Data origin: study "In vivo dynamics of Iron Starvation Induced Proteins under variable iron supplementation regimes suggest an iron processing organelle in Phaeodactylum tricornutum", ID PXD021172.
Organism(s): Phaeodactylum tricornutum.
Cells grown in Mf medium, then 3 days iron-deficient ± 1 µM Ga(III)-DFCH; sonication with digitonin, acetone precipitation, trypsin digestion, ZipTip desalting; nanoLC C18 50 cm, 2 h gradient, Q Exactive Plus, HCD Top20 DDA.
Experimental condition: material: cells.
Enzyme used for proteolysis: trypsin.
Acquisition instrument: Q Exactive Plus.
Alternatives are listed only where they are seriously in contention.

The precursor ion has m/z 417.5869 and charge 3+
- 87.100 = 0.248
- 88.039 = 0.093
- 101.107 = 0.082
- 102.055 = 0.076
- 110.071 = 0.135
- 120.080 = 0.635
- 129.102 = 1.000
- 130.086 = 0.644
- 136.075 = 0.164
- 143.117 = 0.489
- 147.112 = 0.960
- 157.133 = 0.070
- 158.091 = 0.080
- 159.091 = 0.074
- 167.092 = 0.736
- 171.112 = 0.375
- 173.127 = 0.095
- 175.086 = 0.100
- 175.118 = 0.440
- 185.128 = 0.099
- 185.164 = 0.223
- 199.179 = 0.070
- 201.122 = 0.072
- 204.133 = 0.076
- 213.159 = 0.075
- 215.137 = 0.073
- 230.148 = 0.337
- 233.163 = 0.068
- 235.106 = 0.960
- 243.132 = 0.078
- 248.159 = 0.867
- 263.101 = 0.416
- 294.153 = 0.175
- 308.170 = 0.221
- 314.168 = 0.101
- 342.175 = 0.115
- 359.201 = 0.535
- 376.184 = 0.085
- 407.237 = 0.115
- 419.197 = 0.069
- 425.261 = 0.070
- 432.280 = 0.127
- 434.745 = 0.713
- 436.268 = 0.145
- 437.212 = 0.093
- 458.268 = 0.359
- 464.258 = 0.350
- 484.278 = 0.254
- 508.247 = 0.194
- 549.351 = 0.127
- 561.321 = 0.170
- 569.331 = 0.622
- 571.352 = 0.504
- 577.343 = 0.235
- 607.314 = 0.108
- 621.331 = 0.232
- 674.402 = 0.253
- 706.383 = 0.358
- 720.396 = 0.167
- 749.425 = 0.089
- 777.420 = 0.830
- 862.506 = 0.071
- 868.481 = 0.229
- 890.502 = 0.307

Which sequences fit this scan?
IGLVH(cam)LEAITK (90%)

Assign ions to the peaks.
{"immonium K": 101.107, "immonium E": 102.055, "immonium H": 110.071, "y1-18": 129.102, "y1-17": 130.086, "a2": 143.117, "y1": 147.112, "b2": 171.112, "y2-18": 230.148, "y2": 248.159, "LEA internal": 314.168, "LVH(cam) internal": 407.237, "y4": 432.280, "y7^2": 434.745, "H(cam)LE internal": 437.212, "GLVH(cam) internal": 464.258, "y8^2": 484.278, "H(cam)LEA internal": 508.247, "a5": 549.351, "y5": 561.321, "y10^2": 569.331, "b5": 577.343, "y6": 674.402, "a8": 862.506, "y7": 868.481, "b8": 890.502}

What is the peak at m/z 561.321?
That's y5 at m/z 561.321, in other words the last 5 residues (EAITK), charge 1+.

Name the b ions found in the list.
b2, b5 and b8.

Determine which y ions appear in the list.
y1, y2, y4, y5, y6, y7, y8 and y10.